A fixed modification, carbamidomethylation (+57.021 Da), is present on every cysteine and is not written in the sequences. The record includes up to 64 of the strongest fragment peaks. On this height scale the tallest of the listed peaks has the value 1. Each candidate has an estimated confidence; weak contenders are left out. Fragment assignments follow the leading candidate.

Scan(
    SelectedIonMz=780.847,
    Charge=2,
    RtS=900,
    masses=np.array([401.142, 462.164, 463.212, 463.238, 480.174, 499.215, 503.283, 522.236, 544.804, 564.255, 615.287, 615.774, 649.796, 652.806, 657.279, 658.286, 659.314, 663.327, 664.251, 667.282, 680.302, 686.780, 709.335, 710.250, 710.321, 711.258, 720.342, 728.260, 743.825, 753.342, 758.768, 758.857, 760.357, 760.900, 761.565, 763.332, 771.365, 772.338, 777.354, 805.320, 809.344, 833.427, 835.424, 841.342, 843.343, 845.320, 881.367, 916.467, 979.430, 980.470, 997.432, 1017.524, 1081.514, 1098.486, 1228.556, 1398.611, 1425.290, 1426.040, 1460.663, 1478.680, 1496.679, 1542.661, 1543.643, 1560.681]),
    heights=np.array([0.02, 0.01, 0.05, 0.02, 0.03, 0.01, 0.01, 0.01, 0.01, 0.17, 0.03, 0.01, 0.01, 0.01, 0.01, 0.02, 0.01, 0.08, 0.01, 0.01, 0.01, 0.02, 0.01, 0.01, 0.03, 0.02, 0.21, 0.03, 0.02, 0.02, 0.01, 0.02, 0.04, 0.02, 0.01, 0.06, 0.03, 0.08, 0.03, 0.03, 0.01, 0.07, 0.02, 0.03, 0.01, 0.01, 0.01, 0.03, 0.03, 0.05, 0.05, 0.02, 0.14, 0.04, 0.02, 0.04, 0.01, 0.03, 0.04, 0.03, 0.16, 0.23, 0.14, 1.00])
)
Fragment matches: 462.164 b5-H2O+, 463.212 y3+, 480.174 b5+, 564.255 y4+, 658.286 y11++, 663.327 y5+, 710.250 b7-H2O+, 720.342 y6+, 728.260 b7+, 743.825 y13-NH3++, 772.338 parent-NH3++, 833.427 y7+, 841.342 b8+, 916.467 y8-CH4SO+, 979.430 b10-H2O+, 980.470 y8+, 997.432 b10+, 1081.514 y9+, 1098.486 b11+, 1228.556 y10+, 1398.611 y12-H2O+, 1560.681 parent+
Best hit: GSTSM[Oxidation]TM[Oxidation]LGVTCQR
Estimated probability: 0.99
Modifications: oxidation on M5 and oxidation on M7
Elemental formula: C59H105N19O24S3
Theoretical neutral mass: 1559.6742 Da
Matched intensity: 63%
Cleavages seen: 9 of 13
Measured neutral mass: 1559.679 Da
Stretches of unproven order: G1-T3, C12-R14

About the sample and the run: Sample details: organism: Oncorhynchus mykiss. The proteins underwent trypsin digestion. Acquisition was done on timsTOF Pro.